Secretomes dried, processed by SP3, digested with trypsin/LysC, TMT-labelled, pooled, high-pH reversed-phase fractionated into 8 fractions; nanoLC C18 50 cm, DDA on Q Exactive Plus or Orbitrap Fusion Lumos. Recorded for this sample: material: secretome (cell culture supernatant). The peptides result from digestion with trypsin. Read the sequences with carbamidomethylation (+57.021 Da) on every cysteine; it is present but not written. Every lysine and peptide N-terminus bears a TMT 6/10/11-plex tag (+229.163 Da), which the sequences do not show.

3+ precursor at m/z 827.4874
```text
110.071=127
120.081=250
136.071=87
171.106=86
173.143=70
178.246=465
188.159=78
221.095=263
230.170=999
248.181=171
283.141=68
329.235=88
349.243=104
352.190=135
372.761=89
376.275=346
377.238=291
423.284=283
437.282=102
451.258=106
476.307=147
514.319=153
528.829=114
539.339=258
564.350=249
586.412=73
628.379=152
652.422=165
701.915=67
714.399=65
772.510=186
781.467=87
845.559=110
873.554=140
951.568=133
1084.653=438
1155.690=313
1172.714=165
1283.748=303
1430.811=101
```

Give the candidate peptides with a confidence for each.
KGQTPGGAQFVGLELYK - 0.99

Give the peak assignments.
ion	m/z
immonium F	120.081
tag ion	230.170
internal PGGA	283.141
y1	376.275
b4++	437.282
b6++	514.319
y2	539.339
y3	652.422
b3	772.510
y4	781.467
a4	845.559
b4	873.554
y6	951.568
b7	1084.653
b8	1155.690
b9	1283.748
b10	1430.811

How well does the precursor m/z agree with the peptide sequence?
Error -0.1 ppm vs. calculated m/z 827.4875.

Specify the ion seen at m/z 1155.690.
m/z: 1155.690 | Ion: b8 | Description: the first 8 residues (KGQTPGGA), charge 1+

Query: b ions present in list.
b3, b4, b6, b7, b8, b9 and b10.